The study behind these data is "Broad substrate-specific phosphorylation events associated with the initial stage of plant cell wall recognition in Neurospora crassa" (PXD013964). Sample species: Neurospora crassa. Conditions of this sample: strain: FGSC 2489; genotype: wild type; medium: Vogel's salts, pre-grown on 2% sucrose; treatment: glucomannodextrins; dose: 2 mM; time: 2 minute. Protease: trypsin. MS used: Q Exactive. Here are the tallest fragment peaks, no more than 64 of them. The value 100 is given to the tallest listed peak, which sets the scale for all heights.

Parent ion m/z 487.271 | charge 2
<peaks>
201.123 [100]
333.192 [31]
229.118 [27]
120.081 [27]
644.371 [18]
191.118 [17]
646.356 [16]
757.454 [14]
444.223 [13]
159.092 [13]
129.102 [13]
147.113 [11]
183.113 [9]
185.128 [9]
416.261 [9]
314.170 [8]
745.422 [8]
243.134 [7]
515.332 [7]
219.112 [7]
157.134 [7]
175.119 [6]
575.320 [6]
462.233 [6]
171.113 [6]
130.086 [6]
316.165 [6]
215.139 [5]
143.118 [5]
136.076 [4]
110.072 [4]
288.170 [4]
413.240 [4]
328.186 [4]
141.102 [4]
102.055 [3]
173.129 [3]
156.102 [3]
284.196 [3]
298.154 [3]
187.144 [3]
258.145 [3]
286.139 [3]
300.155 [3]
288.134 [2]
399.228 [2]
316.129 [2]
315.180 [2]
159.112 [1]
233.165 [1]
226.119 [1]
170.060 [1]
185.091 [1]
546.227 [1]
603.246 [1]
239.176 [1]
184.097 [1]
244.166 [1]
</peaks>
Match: DLVAIEWK - 99%
Modifications: none; Molecular formula: C46H72N10O13; Calculated monoisotopic mass: 972.5280 Da; Intensity explained: 67%; Bonds covered: 6 of 7; From protein: glycine--tRNA ligase (NCU00405, Q7RYQ5); Protein positions: 550-557; Observed mass: 972.527 Da; Order not shown by the fragments: D1-L2
Assigned peaks:
<peaks>
201.123 [100] "a2"
333.192 [31] "y2"
229.118 [27] "b2"
120.081 [27] "?"
644.371 [18] "?"
191.118 [17] "?"
646.356 [16] "y5"
757.454 [14] "?"
444.223 [13] "y3-H2O"
159.092 [13] "immonium W"
129.102 [13] "y1-H2O"
147.113 [11] "y1"
183.113 [9] "?"
185.128 [9] "internal AI"
416.261 [9] "?"
314.170 [8] "internal AIE"
745.422 [8] "y6"
243.134 [7] "internal IE"
515.332 [7] "?"
219.112 [7] "?"
157.134 [7] "internal AI-CO"
175.119 [6] "?"
575.320 [6] "y4"
462.233 [6] "y3"
171.113 [6] "internal VA"
130.086 [6] "y1-NH3"
316.165 [6] "y2-NH3"
215.139 [5] "internal IE-CO"
143.118 [5] "internal VA-CO"
136.076 [4] "?"
110.072 [4] "?"
288.170 [4] "?"
413.240 [4] "internal VAIE"
328.186 [4] "b3"
141.102 [4] "?"
102.055 [3] "immonium E"
173.129 [3] "?"
156.102 [3] "?"
284.196 [3] "internal LVA"
298.154 [3] "?"
187.144 [3] "?"
258.145 [3] "?"
286.139 [3] "?"
300.155 [3] "?"
288.134 [2] "internal EW-CO"
399.228 [2] "b4"
316.129 [2] "internal EW"
315.180 [2] "y2-H2O"
159.112 [1] "?"
233.165 [1] "?"
226.119 [1] "?"
170.060 [1] "?"
185.091 [1] "?"
546.227 [1] "?"
603.246 [1] "?"
239.176 [1] "?"
184.097 [1] "?"
244.166 [1] "?"
</peaks>